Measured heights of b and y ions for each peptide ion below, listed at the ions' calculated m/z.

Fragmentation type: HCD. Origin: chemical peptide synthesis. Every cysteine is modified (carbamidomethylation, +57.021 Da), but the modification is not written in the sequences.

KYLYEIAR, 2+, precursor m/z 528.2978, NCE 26
175.1190	7	y1
246.1561	3	y2
292.1656	15	b2
326.1767	1	y5++
359.2401	8	y3
382.7187	1	y6++
405.2496	10	b3
464.2504	1	y7++
488.2827	15	y4
568.3130	3	b4
651.3461	53	y5
697.3555	2	b5
764.4301	100	y6
810.4396	2	b6
881.4767	2	b7
927.4935	98	y7

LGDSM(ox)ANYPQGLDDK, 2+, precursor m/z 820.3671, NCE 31
147.1128	6	y1
171.1128	5	b2
262.1397	18	y2
286.1397	8	b3
373.1718	4	b4
377.1667	18	y3
490.2508	6	y4
520.2072	4	b5
547.2722	32	y5
591.2443	5	b6
675.3308	5	y6
705.2872	3	b7
772.3835	100	y7
868.3505	6	b8
935.4469	26	y8
1049.4899	17	y9
1093.4619	1	b10
1120.5270	22	y10
1150.4834	1	b11
1263.5674	1	b12
1267.5624	3	y11
1354.5944	2	y12
1469.6213	1	y13
1526.6428	1	y14

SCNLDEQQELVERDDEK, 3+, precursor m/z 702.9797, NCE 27
147.1128	3	y1
248.0699	35	b2
276.1554	15	y2
362.1129	10	b3
475.1969	3	b4
630.8069	3	y10++
662.3104	3	y5
694.8362	11	y11++
759.3575	19	y12++
791.3530	3	y6
816.8710	53	y13++
873.4130	47	y14++
890.4214	4	y7
930.4345	100	y15++
1003.5055	7	y8
1132.5481	4	y9
1260.6067	2	y10

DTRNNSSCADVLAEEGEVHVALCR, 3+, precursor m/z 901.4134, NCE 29
175.1190	26	y1
378.2027	42	y6++
519.2708	86	y4
520.7689	30	y9++
561.2175	66	b10++
618.3392	37	y5
667.2937	35	b12++
685.3301	33	y12++
755.3981	100	y6
854.4665	35	y7
983.5091	29	y8
1006.4007	30	b9
1040.5305	92	y9
1042.9506	37	b19++
1121.4276	68	b10
1169.5731	37	y10
1220.4961	54	b11
1369.6528	57	y12
1404.6172	28	b13

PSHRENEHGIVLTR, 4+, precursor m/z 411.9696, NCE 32
175.1190	15	y1
185.0921	3	b2
195.1290	3	y3++
244.6632	3	y4++
276.1666	19	y2
329.8179	21	b8+++
348.8250	22	b9+++
386.5197	4	b10+++
389.2507	58	y3
398.2454	7	y7++
425.6937	8	b7++
487.5954	18	y12+++
488.3191	88	y4
494.2232	17	b8++
516.6061	54	y13+++
522.7339	100	b9++
579.2759	12	b10++
601.4032	10	y5
607.2947	3	b5
658.4246	27	y6
850.3802	6	b7